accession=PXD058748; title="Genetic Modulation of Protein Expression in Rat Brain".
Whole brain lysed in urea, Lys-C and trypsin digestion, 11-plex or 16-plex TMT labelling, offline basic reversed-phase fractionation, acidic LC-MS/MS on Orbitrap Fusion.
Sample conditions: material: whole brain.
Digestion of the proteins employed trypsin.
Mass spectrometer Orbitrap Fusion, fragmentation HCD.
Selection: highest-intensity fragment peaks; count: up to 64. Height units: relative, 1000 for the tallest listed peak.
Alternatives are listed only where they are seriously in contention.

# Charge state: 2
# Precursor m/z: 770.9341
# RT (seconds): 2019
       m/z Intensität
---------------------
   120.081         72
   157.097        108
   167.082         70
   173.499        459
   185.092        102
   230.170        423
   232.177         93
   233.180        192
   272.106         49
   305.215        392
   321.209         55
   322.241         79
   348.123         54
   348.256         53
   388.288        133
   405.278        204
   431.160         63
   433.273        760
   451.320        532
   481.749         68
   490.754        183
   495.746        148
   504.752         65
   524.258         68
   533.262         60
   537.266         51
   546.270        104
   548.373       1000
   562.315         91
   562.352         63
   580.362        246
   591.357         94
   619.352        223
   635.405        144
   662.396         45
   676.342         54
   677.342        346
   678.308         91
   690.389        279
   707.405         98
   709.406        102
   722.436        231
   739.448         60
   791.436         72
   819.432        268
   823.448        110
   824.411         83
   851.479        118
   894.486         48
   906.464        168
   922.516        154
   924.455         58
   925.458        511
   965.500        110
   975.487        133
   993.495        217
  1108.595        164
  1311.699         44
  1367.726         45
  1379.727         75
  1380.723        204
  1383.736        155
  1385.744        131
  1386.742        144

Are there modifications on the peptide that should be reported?
Yes; a TMTpro tag on the N-terminus and a TMTpro tag on K8.

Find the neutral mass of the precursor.
Neutral mass: 1539.854 Da; formula: (m/z − 1.00728) × 2.

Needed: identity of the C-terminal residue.
Residue: lysine (K).

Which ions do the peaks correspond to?
451.320,y1+ +K[TMTpro]
548.373,y2+ +P
635.405,y3+ +S
722.436,y4+ +S
851.479,y5+ +E
922.516,y6+ +A
1108.595,y7+ +W
433.273,b1+ +[TMTpro]-Q
619.352,b2+ +W
690.389,b3+ +A
819.432,b4+ +E
906.464,b5+ +S
993.495,b6+ +S
975.487,b6-H2O+
405.278,a1+
591.357,a2+
662.396,a3+
791.436,a4+
965.500,a6+
157.097,int SP-CO
167.082,int SP-H2O
185.092,int SP
305.215,tag ion

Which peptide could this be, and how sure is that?
[TMTpro]-QWAESSPK[TMTpro]
Match confidence: almost certain

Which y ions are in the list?
y1, y2, y3, y4, y5, y6 and y7.

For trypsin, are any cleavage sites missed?
There are none.